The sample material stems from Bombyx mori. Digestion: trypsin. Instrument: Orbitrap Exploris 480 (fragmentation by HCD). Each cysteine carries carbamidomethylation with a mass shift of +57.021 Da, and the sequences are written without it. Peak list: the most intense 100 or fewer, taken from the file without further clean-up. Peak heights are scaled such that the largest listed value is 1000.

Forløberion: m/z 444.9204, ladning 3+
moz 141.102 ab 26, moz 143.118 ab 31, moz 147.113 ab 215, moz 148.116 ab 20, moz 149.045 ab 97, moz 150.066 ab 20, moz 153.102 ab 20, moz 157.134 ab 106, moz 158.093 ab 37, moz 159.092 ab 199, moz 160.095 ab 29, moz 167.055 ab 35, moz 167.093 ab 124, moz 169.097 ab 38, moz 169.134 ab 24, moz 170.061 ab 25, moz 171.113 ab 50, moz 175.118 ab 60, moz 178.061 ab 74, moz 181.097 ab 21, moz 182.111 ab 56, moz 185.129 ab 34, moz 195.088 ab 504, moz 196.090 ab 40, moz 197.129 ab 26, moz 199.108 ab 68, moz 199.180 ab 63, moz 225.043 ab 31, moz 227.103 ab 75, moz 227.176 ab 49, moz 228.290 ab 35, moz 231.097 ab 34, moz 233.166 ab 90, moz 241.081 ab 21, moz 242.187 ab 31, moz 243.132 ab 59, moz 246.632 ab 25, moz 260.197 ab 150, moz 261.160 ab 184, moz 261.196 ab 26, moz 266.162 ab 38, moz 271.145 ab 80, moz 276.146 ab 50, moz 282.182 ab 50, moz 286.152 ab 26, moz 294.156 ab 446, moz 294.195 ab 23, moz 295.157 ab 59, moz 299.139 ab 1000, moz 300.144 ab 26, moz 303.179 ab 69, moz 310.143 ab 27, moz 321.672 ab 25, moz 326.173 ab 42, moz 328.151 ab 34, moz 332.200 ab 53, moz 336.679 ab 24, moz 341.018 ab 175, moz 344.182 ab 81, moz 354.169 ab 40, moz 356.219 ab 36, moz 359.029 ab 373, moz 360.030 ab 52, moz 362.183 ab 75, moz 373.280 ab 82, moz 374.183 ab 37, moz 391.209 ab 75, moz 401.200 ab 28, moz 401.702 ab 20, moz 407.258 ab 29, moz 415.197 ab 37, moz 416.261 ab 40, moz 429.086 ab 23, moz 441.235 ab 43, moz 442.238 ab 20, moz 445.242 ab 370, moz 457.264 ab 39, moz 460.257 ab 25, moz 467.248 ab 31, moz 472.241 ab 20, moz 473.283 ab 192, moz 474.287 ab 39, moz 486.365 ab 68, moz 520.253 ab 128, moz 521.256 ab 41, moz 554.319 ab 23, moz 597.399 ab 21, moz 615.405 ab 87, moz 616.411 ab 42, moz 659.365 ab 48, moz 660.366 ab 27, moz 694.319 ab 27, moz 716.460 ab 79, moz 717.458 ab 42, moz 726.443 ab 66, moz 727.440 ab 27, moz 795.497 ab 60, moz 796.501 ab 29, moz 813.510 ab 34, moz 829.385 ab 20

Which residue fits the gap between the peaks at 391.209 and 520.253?
Spacing 129.044 -> glutamate (E), residue mass 129.043.

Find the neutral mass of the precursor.
Subtract 1.00728 from the m/z and multiply the result by 3: 1331.739 Da.

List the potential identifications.
1. GHVPEPTELLLK: 0.99

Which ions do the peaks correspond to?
{"147.113": "y1", "148.116": "y1 isotope", "167.093": "a2", "195.088": "b2", "196.090": "b2 isotope", "242.187": "y2-H2O", "260.197": "y2", "266.162": "a3", "276.146": "b3-H2O", "294.156": "b3", "295.157": "b3 isotope", "326.173": "VPE internal", "328.151": "EPT internal", "344.182": "TEL internal", "356.219": "ELL internal", "373.280": "y3", "391.209": "b4", "407.258": "y7²⁺", "415.197": "b8-H2O²⁺", "441.235": "PTEL internal", "442.238": "PTEL internal isotope", "457.264": "TELL internal", "486.365": "y4", "520.253": "b5", "521.256": "b5 isotope", "554.319": "PTELL internal", "597.399": "y5-H2O", "615.405": "y5", "616.411": "y5 isotope", "716.460": "y6", "717.458": "y6 isotope", "795.497": "y7-H2O", "796.501": "y7-H2O isotope", "813.510": "y7", "829.385": "b8-H2O"}

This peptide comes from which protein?
Glycogen [starch] synthase (A0A8R2R433), residues 423 to 434 (not unique: other genes encoding it, 2).

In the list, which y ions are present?
y1, y2, y3, y4, y5, y6 and y7.